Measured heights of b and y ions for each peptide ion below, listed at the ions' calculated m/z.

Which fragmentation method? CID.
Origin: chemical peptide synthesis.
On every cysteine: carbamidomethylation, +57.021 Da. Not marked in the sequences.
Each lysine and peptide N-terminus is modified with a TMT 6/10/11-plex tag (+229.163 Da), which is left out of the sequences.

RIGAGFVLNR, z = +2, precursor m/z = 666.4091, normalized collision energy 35
289.16:0.05 [y2]
324.70:0.02 [y5^2]
342.72:0.01 [b5^2]
386.27:0.55 [b1]
402.25:0.12 [y3]
416.26:0.08 [b6^2]
417.24:0.03 [y8^2]
465.79:0.11 [b7^2]
473.78:0.20 [y9^2]
499.36:0.11 [b2]
501.31:0.10 [y4]
522.33:0.28 [b8^2]
556.38:0.12 [b3]
579.35:0.51 [b9^2]
627.41:0.23 [b4]
648.38:0.32 [y5]
684.44:0.08 [b5]
705.40:0.09 [y6]
776.44:0.07 [y7]
831.50:0.17 [b6]
833.46:0.33 [y8]
930.57:0.19 [b7]
946.55:1.00 [y9]
1043.66:0.20 [b8]
1157.70:0.75 [b9]

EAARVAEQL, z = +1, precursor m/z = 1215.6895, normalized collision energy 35
359.21:0.04 [b1]
430.25:0.06 [b2]
501.29:0.07 [b3]
657.39:0.14 [b4]
715.41:0.03 [y6]
756.46:0.06 [b5]
786.45:0.04 [y7]
827.49:0.13 [b6]
857.48:0.85 [y8]
956.54:1.00 [b7]
1084.59:0.29 [b8]

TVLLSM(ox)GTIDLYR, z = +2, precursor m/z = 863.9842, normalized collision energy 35
430.29:0.50 [b2]
451.27:1.00 [y3]
543.37:0.50 [b3]
656.45:0.75 [b4]
743.49:0.25 [b5]
837.45:0.25 [y7]
1071.51:0.50 [y9]
1184.60:0.25 [y10]
1276.70:0.75 [b10]

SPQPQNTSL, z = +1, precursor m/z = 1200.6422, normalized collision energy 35
414.26:0.01 [b2]
434.22:0.02 [y4]
542.31:0.71 [b3]
562.28:0.01 [y5]
639.37:0.02 [b4]
659.34:1.00 [y6]
767.42:0.24 [b5]
787.39:0.02 [y7]
881.47:0.44 [b6]
884.45:0.96 [y8]
982.52:0.45 [b7]
1069.55:0.39 [b8]

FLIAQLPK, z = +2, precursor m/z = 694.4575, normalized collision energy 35
376.28:0.13 [y1]
377.24:0.24 [b1]
473.33:1.00 [y2]
490.32:0.42 [b2]
586.41:0.19 [y3]
603.41:0.44 [b3]
674.44:0.28 [b4]
714.47:0.10 [y4]
785.51:0.45 [y5]
802.50:0.47 [b5]
898.59:0.24 [y6]
915.59:0.52 [b6]
1011.68:0.15 [y7]
1012.64:0.06 [b7]